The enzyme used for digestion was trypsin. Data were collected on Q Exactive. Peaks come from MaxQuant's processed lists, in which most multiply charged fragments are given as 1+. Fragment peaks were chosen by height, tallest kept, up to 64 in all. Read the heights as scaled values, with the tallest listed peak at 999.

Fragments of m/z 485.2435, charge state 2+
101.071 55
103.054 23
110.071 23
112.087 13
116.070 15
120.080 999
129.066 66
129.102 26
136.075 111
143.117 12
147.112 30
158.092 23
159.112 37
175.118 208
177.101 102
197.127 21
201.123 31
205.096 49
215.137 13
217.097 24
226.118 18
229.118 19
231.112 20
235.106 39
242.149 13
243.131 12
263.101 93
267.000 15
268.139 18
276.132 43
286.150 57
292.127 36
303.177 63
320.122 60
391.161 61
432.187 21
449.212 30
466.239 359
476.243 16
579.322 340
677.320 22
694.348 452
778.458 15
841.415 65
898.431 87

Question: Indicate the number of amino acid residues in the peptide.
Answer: 8 residues.

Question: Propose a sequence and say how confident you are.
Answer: AGFDIYQR
Confidence: 99%

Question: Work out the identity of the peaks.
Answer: 120.080 F immonium | 694.348 y5 | 466.239 y3 | 579.322 y4 | 175.118 y1 | 136.075 Y immonium | 177.101 internal GF-CO | 263.101 internal FD | 898.431 y7 | 129.066 b2 | 841.415 y6 | 303.177 y2 | 391.161 b4 | 320.122 internal GFD | 286.150 y2-NH3 | 101.071 a2 | 205.096 internal GF | 276.132 b3 | 235.106 internal FD-CO | 292.127 internal YQ | 201.123 internal DI-CO | 449.212 y3-NH3 | 158.092 y1-NH3 | 677.320 y5-NH3 | 229.118 internal DI | 112.087 R-NH3 immonium

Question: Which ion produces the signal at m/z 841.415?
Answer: m/z 841.415 represents y6, namely the last 6 residues (FDIYQR), charge 1+.